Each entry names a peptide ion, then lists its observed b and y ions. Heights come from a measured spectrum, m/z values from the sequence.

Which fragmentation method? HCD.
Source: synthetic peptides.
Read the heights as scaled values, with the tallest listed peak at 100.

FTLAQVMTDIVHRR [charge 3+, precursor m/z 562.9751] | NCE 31
175.119 (4) <y(1)+>
249.123 (16) <b(2)+>
340.719 (6) <y(5)++>
362.207 (2) <b(3)+>
433.245 (1) <b(4)+>
448.757 (2) <y(7)++>
514.277 (11) <y(8)++>
563.811 (19) <y(9)++>
627.840 (35) <y(10)++>
663.359 (77) <y(11)++>
680.431 (4) <y(5)+>
719.901 (100) <y(12)++>
770.425 (32) <y(13)++>

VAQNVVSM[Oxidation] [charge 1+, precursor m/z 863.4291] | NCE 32
166.053 (12) <y(1)+>
171.113 (10) <b(2)+>
253.085 (45) <y(2)+>
299.171 (26) <b(3)+>
352.154 (19) <y(3)+>
413.214 (100) <b(4)+>
451.222 (6) <y(4)+>
512.283 (86) <b(5)+>
611.351 (18) <b(6)+>
698.383 (4) <b(7)+>

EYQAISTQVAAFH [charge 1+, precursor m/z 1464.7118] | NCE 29
156.077 (29) <y(1)+>
303.145 (32) <y(2)+>
374.182 (24) <y(3)+>
421.172 (31) <b(3)+>
445.219 (66) <y(4)+>
492.209 (78) <b(4)+>
544.288 (51) <y(5)+>
605.293 (82) <b(5)+>
672.346 (22) <y(6)+>
692.325 (26) <b(6)+>
773.394 (33) <y(7)+>
793.373 (15) <b(7)+>
860.426 (100) <y(8)+>
921.431 (33) <b(8)+>
973.510 (19) <y(9)+>
1020.500 (59) <b(9)+>
1044.547 (16) <y(10)+>
1091.537 (45) <b(10)+>
1162.574 (32) <b(11)+>
1309.642 (33) <b(12)+>

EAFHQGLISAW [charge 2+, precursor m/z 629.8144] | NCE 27
201.087 (3) <b(2)+>
205.097 (100) <y(1)+>
276.134 (35) <y(2)+>
363.166 (8) <y(3)+>
392.193 (3) <b(7)++>
448.735 (4) <b(8)++>
476.250 (2) <y(4)+>
485.214 (6) <b(4)+>
492.251 (6) <b(9)++>
613.273 (10) <b(5)+>
670.294 (10) <b(6)+>
783.378 (41) <b(7)+>
896.462 (48) <b(8)+>
983.495 (23) <b(9)+>
1054.532 (35) <b(10)+>
1058.542 (2) <y(9)+>